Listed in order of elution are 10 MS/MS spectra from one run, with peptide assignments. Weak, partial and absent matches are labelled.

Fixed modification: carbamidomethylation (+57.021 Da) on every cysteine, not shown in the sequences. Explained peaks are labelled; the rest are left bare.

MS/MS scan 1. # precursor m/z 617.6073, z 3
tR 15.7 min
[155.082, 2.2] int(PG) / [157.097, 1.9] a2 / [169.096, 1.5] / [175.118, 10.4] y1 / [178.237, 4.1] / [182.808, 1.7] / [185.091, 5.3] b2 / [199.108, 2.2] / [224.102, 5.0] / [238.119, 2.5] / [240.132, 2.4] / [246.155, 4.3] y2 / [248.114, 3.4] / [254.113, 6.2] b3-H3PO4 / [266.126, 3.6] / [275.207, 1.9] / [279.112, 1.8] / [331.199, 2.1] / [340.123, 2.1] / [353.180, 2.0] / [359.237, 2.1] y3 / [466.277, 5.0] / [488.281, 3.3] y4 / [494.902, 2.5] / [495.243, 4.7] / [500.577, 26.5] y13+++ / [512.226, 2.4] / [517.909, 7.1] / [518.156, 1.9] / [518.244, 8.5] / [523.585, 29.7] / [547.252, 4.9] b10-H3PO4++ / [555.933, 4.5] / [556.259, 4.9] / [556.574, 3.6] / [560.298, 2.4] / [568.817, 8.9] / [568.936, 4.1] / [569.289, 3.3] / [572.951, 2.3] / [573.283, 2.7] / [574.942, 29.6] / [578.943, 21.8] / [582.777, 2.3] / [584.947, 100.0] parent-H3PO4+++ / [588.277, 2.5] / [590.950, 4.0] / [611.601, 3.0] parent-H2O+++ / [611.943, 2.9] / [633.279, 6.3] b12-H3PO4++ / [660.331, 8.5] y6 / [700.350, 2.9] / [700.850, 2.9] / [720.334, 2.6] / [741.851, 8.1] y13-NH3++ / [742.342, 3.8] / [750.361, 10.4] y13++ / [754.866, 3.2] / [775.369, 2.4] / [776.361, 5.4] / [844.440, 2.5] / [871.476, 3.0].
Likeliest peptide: SPS(ph)PGRREEDGDELAR, 0.90 / S(ph)PSPGRREEDGDELAR, 0.05
Mods: phosphorylation on S3
Monoisotopic mass: 1849.7956 Da
Matched intensity: 47%
Bonds covered: 7 of 15
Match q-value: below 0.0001
Organism: Mus musculus
Measured neutral mass: 1849.800 Da

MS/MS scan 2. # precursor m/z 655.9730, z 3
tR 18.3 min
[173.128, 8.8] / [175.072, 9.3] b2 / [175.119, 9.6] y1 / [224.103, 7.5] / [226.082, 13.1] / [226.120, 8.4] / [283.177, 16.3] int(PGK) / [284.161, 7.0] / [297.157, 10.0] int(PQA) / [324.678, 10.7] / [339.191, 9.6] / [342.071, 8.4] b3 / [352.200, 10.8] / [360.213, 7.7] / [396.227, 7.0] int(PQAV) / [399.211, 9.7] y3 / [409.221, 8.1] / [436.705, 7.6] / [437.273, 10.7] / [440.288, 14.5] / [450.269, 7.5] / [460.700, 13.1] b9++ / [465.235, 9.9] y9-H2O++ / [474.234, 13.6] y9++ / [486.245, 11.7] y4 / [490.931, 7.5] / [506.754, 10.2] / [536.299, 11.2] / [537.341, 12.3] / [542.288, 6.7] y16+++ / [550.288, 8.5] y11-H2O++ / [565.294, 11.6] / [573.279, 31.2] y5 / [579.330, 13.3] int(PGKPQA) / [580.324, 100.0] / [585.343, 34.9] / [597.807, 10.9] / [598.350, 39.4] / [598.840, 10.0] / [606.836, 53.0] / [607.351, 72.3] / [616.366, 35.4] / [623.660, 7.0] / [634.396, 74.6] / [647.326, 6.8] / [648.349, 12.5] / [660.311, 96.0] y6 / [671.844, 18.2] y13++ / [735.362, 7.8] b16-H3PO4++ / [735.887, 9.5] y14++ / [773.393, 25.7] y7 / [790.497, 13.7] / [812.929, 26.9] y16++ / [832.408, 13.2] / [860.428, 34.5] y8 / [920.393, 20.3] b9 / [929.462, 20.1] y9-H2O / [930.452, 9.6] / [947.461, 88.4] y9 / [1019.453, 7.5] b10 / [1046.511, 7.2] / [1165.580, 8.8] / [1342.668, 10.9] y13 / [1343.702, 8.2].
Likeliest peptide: SSS(ph)PGKPQAVSSLSSSHSR, 0.90
Mods: phosphorylation on S3
Monoisotopic mass: 1964.8953 Da
Matched intensity: 44%
Bonds covered: 13 of 18
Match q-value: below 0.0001
Organism: Mus musculus
Measured neutral mass: 1964.897 Da

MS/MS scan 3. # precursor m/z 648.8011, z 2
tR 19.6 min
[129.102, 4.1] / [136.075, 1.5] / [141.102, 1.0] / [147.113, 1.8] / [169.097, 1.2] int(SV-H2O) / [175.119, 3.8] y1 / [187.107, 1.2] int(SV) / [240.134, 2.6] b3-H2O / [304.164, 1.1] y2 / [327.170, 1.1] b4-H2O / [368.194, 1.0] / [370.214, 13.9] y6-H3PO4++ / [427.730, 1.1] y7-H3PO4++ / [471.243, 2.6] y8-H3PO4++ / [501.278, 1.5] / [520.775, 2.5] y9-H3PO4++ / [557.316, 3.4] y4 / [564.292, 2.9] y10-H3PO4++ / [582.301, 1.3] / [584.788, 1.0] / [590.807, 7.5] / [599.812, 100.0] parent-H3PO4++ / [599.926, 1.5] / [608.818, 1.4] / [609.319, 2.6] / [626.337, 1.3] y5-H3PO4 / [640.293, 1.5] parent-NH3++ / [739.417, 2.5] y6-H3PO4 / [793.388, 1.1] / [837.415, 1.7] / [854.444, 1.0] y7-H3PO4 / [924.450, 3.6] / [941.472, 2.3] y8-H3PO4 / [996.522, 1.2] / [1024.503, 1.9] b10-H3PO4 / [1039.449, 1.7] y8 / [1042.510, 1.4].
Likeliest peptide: ASVSDLS(ph)PRER, 0.99
Mods: phosphorylation on S7
Monoisotopic mass: 1295.5871 Da
Matched intensity: 81%
Bonds covered: 4 of 10
Organism: Mus musculus
Measured neutral mass: 1295.588 Da

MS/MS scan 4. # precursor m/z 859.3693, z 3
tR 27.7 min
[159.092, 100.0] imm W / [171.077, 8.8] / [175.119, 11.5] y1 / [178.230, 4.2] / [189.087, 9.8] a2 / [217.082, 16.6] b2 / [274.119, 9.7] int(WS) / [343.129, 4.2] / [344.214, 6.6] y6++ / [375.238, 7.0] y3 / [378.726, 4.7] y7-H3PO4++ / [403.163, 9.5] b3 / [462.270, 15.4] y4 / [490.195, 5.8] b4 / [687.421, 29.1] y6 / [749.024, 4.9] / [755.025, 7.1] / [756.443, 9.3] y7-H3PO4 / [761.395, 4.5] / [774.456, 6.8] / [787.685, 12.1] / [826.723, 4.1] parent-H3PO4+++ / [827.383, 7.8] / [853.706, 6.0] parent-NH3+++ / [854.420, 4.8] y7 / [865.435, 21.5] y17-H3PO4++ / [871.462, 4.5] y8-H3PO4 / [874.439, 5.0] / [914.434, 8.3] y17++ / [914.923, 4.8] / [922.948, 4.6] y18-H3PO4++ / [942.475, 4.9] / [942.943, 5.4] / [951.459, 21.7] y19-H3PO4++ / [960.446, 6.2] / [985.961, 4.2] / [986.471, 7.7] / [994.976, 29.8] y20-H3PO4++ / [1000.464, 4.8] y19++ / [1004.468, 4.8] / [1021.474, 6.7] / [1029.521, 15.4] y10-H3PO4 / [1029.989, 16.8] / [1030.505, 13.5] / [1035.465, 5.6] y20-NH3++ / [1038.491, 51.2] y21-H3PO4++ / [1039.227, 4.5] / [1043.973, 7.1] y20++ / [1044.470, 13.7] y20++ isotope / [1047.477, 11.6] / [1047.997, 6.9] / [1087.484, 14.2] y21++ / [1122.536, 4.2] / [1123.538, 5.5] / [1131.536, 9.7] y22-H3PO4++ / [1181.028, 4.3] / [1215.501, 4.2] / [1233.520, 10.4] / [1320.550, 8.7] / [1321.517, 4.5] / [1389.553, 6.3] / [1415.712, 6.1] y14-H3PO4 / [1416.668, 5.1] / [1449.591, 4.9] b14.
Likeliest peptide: TDWSSGDASRPSSDSADS(ph)PKSSLR, 0.99
Mods: phosphorylation on S18
Monoisotopic mass: 2575.0824 Da
Matched intensity: 69%
Bonds covered: 11 of 23
Organism: Mus musculus
Measured neutral mass: 2575.086 Da

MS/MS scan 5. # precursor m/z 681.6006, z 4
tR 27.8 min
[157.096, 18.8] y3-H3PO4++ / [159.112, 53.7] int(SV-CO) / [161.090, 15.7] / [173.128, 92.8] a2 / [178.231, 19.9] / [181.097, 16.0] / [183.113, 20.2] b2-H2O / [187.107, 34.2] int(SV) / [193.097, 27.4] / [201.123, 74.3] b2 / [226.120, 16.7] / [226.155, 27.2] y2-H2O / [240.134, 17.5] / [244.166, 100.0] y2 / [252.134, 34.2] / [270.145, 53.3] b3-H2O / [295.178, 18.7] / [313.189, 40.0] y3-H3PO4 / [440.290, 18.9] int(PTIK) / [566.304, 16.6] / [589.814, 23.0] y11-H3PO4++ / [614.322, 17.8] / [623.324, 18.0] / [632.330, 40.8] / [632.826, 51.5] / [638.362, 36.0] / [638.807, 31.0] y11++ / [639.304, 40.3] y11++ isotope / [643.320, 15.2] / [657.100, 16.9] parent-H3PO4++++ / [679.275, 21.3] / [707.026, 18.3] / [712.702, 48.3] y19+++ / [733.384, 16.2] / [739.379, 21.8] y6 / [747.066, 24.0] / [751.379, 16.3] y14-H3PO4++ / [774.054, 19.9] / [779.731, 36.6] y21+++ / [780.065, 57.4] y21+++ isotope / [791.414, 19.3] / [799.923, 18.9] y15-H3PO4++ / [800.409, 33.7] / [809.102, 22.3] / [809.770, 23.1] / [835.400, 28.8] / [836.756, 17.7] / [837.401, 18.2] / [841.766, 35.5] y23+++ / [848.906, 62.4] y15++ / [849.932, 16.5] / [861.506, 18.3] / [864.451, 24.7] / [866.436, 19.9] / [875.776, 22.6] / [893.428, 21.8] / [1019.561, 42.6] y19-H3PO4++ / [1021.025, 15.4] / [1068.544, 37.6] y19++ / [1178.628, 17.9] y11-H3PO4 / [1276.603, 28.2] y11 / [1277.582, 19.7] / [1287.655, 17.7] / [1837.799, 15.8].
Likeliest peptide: VTSVSNPTIKPHSVPSHTDLSKS(ph)PK, 0.90
Mods: phosphorylation on S23
Monoisotopic mass: 2722.3691 Da
Matched intensity: 57%
Bonds covered: 7 of 24
Organism: Mus musculus
Measured neutral mass: 2722.373 Da

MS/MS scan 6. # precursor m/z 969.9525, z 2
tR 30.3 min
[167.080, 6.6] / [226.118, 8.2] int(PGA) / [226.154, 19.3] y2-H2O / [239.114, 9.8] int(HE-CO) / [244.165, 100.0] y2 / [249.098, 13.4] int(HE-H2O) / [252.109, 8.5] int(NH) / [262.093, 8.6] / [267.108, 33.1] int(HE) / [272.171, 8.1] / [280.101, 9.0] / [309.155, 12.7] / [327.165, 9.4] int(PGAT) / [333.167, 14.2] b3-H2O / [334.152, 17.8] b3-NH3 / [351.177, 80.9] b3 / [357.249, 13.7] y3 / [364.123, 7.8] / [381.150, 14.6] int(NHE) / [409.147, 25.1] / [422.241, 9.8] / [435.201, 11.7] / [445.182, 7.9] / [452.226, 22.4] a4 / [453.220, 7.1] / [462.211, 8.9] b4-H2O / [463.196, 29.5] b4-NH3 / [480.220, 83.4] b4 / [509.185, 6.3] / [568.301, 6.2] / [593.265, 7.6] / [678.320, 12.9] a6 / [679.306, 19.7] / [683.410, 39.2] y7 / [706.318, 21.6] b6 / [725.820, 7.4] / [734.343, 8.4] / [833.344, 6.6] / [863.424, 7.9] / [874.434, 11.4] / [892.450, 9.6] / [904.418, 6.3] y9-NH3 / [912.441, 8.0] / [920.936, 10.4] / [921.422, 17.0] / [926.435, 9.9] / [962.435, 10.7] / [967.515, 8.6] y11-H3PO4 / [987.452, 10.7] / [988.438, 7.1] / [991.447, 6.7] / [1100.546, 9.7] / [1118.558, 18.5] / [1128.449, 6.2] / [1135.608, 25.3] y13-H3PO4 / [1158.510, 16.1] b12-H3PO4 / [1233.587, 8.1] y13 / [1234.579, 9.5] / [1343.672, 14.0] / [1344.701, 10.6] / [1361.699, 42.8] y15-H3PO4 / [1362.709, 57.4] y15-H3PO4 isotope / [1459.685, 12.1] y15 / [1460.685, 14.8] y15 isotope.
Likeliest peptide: VNHEPEPASGAS(ph)PGATIPK, 0.75 / VNHEPEPAS(ph)GASPGATIPK, 0.15
Organism: Mus musculus
Measured neutral mass: 1937.890 Da

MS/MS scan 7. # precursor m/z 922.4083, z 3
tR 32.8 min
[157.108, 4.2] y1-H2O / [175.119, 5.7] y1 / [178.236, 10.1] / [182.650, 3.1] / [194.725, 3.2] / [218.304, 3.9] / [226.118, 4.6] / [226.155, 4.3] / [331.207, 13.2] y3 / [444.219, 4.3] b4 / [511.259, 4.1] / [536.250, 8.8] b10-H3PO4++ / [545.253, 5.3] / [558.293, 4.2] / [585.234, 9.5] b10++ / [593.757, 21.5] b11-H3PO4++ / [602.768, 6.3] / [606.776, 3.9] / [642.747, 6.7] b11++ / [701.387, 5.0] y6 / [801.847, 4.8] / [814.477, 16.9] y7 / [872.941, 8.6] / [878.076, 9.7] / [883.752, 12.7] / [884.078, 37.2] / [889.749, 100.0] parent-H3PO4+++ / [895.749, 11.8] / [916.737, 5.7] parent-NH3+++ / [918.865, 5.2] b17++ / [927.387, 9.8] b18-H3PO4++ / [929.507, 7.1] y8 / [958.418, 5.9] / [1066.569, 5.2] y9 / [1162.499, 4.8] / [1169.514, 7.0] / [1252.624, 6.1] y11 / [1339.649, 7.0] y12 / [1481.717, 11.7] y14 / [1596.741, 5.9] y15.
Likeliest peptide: RTGES(ph)ARSEDDAASGEHDIQIEGVR, 0.50 / RTGESARS(ph)EDDAASGEHDIQIEGVR, 0.40
Organism: Mus musculus
Measured neutral mass: 2764.203 Da

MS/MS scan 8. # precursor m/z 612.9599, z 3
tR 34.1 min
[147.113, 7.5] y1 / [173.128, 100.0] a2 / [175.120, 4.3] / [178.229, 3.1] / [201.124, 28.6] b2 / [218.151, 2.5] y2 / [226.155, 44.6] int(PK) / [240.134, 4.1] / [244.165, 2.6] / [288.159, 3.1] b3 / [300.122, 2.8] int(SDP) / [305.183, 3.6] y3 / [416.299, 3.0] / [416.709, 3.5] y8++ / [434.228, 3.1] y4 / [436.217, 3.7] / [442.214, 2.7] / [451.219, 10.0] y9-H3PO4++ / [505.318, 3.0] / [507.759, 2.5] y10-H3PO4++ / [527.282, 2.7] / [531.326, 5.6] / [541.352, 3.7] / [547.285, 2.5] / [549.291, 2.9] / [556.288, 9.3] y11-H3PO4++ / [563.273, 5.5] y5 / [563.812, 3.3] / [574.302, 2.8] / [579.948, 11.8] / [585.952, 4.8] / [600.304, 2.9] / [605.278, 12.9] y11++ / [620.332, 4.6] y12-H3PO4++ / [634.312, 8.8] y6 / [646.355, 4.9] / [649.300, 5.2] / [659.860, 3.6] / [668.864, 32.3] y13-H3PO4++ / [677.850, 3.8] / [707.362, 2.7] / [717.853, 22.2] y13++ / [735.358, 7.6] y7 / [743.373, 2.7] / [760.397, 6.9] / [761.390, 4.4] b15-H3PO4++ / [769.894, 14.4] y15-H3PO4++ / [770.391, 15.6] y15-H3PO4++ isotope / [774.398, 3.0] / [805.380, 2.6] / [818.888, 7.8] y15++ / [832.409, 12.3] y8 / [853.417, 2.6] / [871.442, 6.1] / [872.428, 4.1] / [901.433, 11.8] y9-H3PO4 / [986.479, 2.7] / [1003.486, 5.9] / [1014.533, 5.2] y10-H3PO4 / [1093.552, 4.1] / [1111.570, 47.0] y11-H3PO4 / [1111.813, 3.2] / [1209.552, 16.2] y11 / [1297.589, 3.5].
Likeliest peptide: SLSDPKPLS(ph)PTAEESAK, 0.99
Mods: phosphorylation on S9
Monoisotopic mass: 1835.8554 Da
Matched intensity: 77%
Bonds covered: 12 of 16
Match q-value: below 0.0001
Organism: Mus musculus
Measured neutral mass: 1835.858 Da

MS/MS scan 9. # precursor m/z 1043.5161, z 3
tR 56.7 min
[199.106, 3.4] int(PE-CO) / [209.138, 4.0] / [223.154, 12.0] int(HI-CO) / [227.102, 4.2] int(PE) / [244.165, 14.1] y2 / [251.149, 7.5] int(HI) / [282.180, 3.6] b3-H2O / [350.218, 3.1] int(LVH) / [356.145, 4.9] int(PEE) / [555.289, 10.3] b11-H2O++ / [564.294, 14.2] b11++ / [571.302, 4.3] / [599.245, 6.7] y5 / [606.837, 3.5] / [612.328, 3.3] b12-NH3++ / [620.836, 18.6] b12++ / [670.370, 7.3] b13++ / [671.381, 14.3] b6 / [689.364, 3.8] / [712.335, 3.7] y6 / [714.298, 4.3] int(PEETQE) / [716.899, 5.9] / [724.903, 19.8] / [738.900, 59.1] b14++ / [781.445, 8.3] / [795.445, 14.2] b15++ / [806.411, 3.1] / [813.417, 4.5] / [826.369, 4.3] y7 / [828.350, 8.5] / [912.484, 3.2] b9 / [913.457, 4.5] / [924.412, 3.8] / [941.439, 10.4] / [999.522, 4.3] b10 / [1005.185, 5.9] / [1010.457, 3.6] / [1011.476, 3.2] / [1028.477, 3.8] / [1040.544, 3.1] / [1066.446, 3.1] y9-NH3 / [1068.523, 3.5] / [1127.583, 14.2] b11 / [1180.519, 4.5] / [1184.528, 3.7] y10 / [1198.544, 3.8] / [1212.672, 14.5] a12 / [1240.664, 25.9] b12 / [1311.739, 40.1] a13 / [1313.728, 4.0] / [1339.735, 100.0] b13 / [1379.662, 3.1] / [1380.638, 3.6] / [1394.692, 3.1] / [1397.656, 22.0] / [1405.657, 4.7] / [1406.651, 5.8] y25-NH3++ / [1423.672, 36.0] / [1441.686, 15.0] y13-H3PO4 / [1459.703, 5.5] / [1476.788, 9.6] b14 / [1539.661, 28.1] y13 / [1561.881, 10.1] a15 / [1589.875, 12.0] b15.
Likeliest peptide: VSIQSRPGSSQLVHIPEETQENISTS(ph)PK, 0.70 / VSIQSRPGSSQLVHIPEETQENIS(ph)TSPK, 0.10 / VSIQSRPGSSQLVHIPEETQENIST(ph)SPK, 0.05
Organism: Mus musculus
Measured neutral mass: 3127.526 Da

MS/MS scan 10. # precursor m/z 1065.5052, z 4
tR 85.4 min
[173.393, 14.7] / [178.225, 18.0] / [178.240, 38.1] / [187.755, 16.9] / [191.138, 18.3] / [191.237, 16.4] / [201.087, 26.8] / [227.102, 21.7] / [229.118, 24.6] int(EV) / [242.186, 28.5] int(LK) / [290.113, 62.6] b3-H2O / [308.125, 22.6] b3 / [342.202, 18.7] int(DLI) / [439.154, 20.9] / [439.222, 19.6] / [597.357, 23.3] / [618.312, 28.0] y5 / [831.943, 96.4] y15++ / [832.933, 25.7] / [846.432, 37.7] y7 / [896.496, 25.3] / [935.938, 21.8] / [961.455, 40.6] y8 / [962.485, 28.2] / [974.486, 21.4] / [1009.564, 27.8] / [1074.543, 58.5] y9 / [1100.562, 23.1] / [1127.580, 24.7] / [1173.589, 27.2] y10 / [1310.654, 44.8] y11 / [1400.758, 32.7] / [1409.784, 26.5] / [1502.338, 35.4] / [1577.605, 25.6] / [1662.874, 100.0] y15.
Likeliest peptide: GSYMEVEDNRS(ph)QVET(ph)EDLILKPGVVHVIDIDRGEEK, 0.45 / GS(ph)YMEVEDNRS(ph)QVETEDLILKPGVVHVIDIDRGEEK, 0.10 / GS(ph)YMEVEDNRSQVET(ph)EDLILKPGVVHVIDIDRGEEK, 0.05
Measured neutral mass: 4257.992 Da

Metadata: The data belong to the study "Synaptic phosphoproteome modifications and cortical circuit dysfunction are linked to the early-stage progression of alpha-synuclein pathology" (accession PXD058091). Organism of origin: Mus musculus. Cortex homogenized in ammonium bicarbonate with inhibitors, acetone precipitated, reduced/alkylated (iodoethanol), barocycler trypsin digestion, C18 desalting, PolyMAC phosphopeptide enrichment; nanoLC C18 160-min gradient, Orbitrap Fusion Lumos DDA HCD. Recorded for this sample: strain: C57; material: sensorimotor cortex homogenate; treatment: alpha-synuclein preformed fibrils; time: 3 months post-injection; extract: phosphopeptide enrichment (PolyMAC). The sample was digested using trypsin. Spectra were recorded on Orbitrap Fusion Lumos using HCD fragmentation.